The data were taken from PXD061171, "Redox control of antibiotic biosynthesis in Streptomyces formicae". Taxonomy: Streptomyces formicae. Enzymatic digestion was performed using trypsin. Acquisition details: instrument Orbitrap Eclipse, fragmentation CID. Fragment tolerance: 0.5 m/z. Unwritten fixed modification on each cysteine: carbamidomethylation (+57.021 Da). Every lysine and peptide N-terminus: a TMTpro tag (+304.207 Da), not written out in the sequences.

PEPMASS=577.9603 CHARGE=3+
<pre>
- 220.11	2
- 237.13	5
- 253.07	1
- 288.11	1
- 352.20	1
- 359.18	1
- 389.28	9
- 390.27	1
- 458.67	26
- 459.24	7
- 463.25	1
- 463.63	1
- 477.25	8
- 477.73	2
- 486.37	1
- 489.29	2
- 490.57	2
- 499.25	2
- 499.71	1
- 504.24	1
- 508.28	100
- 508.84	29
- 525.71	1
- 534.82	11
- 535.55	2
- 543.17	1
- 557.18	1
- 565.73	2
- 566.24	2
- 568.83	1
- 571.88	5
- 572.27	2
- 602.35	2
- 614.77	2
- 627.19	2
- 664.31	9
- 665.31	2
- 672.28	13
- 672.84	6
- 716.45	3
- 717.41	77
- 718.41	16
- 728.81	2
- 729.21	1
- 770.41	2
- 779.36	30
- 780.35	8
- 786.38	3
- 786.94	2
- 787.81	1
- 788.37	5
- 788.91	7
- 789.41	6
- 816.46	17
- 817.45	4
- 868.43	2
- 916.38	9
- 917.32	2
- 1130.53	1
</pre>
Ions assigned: 389.28 y3, 390.27 y3 isotope, 458.67 y7^2+, 477.25 b6^2+, 489.29 b2, 508.28 y8^2+, 534.82 b7^2+, 565.73 y9^2+, 572.27 prec-18^3+, 614.77 b8^2+, 664.31 y5, 665.31 y5 isotope, 672.28 b9^2+, 717.41 b4, 718.41 b4 isotope, 770.41 b11-18^2+, 779.36 y6 or b11^2+, 816.46 b5, 817.45 b5 isotope, 916.38 y7, 917.32 y7 isotope, 1130.53 y9
Potential peptides:
1. PSLDVHDCDLTR | 0.99
Mass error: +0.5 ppm | Explained intensity: 74% | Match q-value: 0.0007 | Taxon: Streptomyces formicae